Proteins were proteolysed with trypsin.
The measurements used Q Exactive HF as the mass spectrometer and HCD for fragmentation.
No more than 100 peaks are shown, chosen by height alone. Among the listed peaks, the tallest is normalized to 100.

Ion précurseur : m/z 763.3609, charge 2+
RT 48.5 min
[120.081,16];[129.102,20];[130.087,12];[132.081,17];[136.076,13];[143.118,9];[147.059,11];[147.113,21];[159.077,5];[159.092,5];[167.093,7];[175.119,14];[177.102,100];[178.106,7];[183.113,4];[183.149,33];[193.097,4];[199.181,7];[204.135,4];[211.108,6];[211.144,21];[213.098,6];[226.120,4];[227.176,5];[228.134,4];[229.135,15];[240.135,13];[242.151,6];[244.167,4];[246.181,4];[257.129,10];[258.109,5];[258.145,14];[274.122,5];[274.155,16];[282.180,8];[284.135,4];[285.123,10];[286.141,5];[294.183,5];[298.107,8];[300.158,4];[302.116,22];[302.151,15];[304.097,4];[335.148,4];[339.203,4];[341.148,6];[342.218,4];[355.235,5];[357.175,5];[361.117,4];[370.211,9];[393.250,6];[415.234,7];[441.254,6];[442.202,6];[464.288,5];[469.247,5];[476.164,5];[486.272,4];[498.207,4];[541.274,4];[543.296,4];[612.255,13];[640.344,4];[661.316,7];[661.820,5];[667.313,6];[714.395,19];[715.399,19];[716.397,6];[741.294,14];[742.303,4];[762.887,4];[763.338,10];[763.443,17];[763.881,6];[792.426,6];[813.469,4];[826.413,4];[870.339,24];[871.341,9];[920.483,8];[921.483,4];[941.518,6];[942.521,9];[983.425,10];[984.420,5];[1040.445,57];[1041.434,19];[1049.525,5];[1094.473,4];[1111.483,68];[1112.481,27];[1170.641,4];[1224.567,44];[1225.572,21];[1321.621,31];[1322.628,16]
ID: [+57.0215]-FPLAGLEENYC[+57.0215]R [moderate]
Peak labels: 177.10 is a1, 1111.48 is y9, 1040.45 is y8, 1224.57 is y10, 183.15 is internal PL-CO, 1321.62 is y11, 1112.48 is y9 M+1, 870.34 is y6, 211.14 is internal PL, 1225.57 is y10 M+1, 274.16 is a2, 120.08 is imm F, 1322.63 is y11 M+1, 302.15 is b2, 741.29 is y5, 175.12 is y1, 136.08 is imm Y, 612.26 is y4, 983.43 is y7, 871.34 is y6 M+1, 282.18 is internal PLA, 415.23 is b3, 661.32 is y11^2, 178.11 is a1 M+1, 242.15 is internal LAG, 984.42 is y7 M+1, 661.82 is y11^2 M+1, 355.24 is internal LAGL, 300.16 is internal GLE, 339.20 is internal PLAG, 486.27 is b4, 543.30 is b5, 742.30 is y5 M+1, 335.15 is y2